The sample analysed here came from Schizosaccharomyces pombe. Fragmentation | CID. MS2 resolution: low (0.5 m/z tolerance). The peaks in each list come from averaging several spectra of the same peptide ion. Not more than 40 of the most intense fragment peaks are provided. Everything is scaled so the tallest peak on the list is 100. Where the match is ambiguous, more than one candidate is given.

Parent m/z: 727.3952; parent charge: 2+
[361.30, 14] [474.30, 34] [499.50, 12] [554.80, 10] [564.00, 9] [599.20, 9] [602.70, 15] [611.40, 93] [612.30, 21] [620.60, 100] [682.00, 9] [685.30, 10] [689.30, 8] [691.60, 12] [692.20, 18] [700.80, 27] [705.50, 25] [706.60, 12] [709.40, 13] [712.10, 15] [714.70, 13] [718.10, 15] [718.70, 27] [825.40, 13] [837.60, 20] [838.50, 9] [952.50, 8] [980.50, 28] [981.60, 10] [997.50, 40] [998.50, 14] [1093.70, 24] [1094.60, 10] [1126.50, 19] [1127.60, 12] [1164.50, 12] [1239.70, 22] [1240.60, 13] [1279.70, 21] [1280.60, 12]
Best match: TILEC(cam)LLHLADR [near certain]
Molecular formula: C63H108N18O19S
Share of listed intensity explained: 74%
Protein match: Uncharacterized membrane protein C6F6.13c (SPAC607.08c, Q9US10)
Species: Schizosaccharomyces pombe
Fragment matches: 361.30 y3 | 474.30 y4 | 499.50 y8^2+ | 564.00 y9^2+ | 599.20 b5-18 | 611.40 y5 | 612.30 y5 iso1 | 620.60 y10^2+ | 718.70 prec-18^2+ | 825.40 b7-18 | 837.60 y7 | 838.50 y7 iso1 | 980.50 b8 | 981.60 b8 iso1 | 997.50 y8 | 998.50 y8 iso1 | 1093.70 b9 | 1094.60 b9 iso1 | 1126.50 y9 | 1127.60 y9 iso1 | 1164.50 b10 | 1239.70 y10 | 1240.60 y10 iso1 | 1279.70 b11 | 1280.60 b11 iso1